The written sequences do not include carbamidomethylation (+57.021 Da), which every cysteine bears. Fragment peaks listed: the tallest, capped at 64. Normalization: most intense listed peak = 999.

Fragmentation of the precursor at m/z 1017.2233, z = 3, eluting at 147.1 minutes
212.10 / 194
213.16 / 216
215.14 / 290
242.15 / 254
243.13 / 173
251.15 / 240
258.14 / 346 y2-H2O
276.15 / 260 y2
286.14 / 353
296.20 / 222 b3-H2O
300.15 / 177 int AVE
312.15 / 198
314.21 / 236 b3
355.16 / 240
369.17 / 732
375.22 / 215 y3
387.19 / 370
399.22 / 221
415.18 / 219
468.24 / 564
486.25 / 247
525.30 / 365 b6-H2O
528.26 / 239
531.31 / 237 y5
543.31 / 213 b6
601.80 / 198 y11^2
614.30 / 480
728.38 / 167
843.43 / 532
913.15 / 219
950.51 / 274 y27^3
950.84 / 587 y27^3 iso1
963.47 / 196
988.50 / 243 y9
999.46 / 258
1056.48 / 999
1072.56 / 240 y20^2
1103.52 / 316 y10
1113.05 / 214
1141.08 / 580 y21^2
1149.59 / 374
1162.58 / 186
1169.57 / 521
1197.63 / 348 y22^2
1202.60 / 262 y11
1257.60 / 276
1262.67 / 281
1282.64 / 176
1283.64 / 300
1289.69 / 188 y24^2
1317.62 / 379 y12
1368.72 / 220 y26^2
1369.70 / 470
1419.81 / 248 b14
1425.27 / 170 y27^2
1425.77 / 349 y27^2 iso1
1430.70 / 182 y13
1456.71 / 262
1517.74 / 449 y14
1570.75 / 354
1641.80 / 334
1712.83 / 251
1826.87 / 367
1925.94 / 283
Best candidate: TVLGTAILHLTAVEISLDVDADRDGVVEK
Confidence: 99%
Also possible: n/a
PTMs: none
Molecular formula: C133H225N35O46
Theoretical neutral mass: 3048.6343 Da
Mass error: +4.5 ppm
Matched intensity: 38%
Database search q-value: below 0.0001
Protein: protein-arginine deiminase (PADI1, A0A671YIK1)
Species: Sparus aurata
Observed mass: 3048.648 Da
Order taken from the database: T1-V2, G4-T5, L10-E14, A21-D24, G25-V26, E28-K29
Probably co-isolated: GDITVLEVDAIVNAANSSLLGGGGVDGCIHK, charge 3, m/z 1017.85; its peaks: 286.14: b3 | 387.19: b4 | 486.25: b5 | 614.30: y5 | 728.38: b7 | 999.46: y10 | 1056.48: y11 | 1169.57: y12 | 1456.71: y15 | 1570.75: y16 | 1641.80: y17 | 1712.83: y18 | 1826.87: y19 | 1925.94: y20

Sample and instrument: The biological source of the sample is Sparus aurata. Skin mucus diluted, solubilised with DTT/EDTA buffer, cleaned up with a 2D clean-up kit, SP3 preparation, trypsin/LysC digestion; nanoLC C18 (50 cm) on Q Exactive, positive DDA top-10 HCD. Experimental condition: material: skin mucus; treatment: hypoxia. Enzyme: trypsin. Instrument of acquisition: Q Exactive.